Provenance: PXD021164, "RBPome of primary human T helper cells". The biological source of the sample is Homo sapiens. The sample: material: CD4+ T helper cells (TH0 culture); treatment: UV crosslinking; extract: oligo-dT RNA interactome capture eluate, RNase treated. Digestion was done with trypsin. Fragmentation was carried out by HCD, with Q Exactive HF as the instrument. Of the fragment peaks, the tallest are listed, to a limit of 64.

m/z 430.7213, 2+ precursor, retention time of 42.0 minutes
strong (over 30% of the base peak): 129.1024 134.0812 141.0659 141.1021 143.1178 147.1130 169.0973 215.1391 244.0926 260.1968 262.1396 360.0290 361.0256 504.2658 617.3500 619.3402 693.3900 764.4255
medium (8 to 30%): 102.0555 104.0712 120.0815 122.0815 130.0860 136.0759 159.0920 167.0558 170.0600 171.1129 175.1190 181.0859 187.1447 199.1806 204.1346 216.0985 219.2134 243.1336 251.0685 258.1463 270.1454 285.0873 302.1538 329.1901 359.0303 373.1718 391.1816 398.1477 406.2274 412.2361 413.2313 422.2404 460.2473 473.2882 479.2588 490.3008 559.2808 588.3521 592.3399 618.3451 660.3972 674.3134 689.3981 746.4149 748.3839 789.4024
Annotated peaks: y1 +K = 147.1130, y2 +D = 262.1396, y3 +E = 391.1816, y4 +L = 504.2658, y5 +I = 617.3500, y6 +D[+57.0215] = 789.4024, b2 +AD[+57.0215] = 244.0926, y1-H2O = 129.1024, y1-NH3 = 130.0860, y3-H2O = 373.1718, a2 = 216.0985, immonium E = 102.0555
Top candidate: AD[+57.0215]ILEDK
Conf.: about even, 55%
Alternative assignments: [+57.0215]-ADILEDK - less likely, 35%